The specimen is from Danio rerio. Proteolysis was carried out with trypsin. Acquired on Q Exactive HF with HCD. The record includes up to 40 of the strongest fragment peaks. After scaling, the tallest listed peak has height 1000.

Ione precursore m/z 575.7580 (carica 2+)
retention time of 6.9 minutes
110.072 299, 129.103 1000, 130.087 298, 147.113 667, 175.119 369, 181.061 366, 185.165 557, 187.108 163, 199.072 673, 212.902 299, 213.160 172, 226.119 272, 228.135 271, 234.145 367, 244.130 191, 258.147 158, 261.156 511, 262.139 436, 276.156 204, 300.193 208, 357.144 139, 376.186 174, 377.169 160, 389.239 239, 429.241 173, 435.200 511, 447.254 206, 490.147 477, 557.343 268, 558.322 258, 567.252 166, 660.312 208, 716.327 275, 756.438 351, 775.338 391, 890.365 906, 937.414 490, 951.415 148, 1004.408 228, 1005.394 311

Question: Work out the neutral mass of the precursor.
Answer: The expression (m/z − 1.00728) × 2 evaluates to 1149.501 Da.

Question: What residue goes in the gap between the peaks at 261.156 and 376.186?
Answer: That is a gap of 115.030, so it matches aspartate (D) (residue mass 115.027).

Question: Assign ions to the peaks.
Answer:
y1 +K	147.113
y2 +N	261.156
y3 +D	376.186
y6 +PQD	716.327
b3 +YRD	435.200
b5 +PQ	660.312
b6 +D	775.338
b7 +D	890.365
b8 +N	1004.408
y1-H2O	129.103
y1-NH3	130.087
y2-NH3	244.130
p-NH3 2+	567.252

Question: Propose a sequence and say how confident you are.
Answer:
1) YRDPQDDNK (99%)